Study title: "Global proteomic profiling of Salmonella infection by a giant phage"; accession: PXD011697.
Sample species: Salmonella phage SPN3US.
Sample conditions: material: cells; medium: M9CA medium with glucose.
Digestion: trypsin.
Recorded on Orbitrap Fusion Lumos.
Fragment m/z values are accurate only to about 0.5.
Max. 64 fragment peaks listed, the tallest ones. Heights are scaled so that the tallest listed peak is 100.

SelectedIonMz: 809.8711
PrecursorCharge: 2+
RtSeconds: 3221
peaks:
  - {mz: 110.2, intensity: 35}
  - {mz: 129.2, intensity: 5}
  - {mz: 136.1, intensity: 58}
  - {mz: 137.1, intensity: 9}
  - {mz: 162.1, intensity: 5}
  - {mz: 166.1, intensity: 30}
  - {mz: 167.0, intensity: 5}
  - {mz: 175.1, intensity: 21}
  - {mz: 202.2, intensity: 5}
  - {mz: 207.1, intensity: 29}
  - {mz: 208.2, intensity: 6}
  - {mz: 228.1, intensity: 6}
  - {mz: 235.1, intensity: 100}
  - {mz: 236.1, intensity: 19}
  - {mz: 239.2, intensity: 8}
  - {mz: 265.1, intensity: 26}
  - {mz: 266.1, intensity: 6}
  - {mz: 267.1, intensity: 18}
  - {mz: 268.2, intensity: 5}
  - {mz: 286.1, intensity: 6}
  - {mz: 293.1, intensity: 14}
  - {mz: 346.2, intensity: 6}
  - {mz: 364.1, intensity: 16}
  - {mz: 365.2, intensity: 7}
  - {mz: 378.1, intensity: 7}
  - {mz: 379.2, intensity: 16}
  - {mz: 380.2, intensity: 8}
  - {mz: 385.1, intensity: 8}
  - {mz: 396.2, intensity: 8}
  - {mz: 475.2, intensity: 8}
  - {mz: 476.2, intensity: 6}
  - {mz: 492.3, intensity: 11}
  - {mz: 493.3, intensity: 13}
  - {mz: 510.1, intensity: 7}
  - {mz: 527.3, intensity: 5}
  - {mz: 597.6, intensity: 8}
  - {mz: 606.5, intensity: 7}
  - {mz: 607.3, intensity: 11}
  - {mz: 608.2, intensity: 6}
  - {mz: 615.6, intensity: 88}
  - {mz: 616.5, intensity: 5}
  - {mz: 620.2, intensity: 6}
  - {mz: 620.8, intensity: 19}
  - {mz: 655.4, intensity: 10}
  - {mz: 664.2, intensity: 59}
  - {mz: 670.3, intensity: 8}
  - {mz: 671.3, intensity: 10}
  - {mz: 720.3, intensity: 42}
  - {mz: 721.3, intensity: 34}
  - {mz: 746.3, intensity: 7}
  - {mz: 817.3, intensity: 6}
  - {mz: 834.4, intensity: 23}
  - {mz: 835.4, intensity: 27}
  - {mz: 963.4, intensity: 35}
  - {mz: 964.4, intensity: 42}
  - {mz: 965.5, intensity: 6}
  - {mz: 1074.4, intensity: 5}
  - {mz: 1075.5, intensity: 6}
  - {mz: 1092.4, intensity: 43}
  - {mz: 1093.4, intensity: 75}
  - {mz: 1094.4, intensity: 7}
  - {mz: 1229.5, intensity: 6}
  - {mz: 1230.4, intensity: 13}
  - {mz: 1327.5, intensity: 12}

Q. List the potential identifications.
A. YEPHEENPMLGFR - 99%

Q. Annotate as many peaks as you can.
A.
m/z 110.2: imm. H
m/z 175.1: y1
m/z 265.1: a2
m/z 293.1: b2
m/z 379.2: y3
m/z 475.2: y4-17
m/z 492.3: y4
m/z 510.1: b4-17
m/z 527.3: b4
m/z 615.6: y10(2+)
m/z 620.8: b10(2+)
m/z 664.2: y11(2+)
m/z 720.3: y6
m/z 817.3: y7-17
m/z 834.4: y7
m/z 963.4: y8
m/z 1074.4: y9-18
m/z 1075.5: y9-17
m/z 1092.4: y9
m/z 1229.5: y10

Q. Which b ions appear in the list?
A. b2, b4 and b10.

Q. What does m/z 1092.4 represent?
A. m/z 1092.4 is labelled y9, which refers to the last 9 residues (EENPMLGFR), charge 1+.